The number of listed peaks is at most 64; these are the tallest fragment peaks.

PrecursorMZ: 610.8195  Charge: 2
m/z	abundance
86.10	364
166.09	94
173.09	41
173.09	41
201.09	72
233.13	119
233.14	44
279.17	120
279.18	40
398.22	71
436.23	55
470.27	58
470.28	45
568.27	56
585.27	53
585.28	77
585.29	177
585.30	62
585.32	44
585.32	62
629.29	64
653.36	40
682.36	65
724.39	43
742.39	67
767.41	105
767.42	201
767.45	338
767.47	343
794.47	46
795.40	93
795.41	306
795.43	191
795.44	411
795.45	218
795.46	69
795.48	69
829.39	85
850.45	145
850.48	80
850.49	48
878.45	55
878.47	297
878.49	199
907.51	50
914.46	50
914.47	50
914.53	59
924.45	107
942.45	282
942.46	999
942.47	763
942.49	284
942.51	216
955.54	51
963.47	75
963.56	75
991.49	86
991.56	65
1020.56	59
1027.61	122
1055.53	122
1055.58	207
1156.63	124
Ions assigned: y1 +F 166.09; y2 +I 279.17; y8 1020.56; b2 +AE 201.09; b4 +LR 470.27; b5 +D 585.30; b6 +P 682.36; b7 +L 795.44; b7++ 398.22; b8 +M[Oxidation] 942.47; b9 +I 1055.53; b5-NH3 568.27; b8-CH4SO 878.49; b8-H2O 924.45; b9-CH4SO 991.56; a2 173.09; a7 767.45; a8 914.47; L/I immonium 86.10
Candidate sequences: {"AELRDPLM[Oxidation]IF": "high"}
Modifications: oxidation on M8
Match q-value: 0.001
Species: Homo sapiens
Neutral mass: 1219.624 Da
Order not fixed by the main ion series: A1-E2, L3-R4

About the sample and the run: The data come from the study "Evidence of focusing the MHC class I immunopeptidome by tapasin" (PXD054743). Species sampled: Homo sapiens. Conditions of this sample: strain: LCL 721.220; material: B-lymphoblast cell line; genotype: HLA-B*44:05 W147A mutant with tapasin; extract: MHC class I immunoaffinity purified peptides, acid eluted; fraction: 4. The samples were not digested with a protease. The peptides were measured on TripleTOF 5600.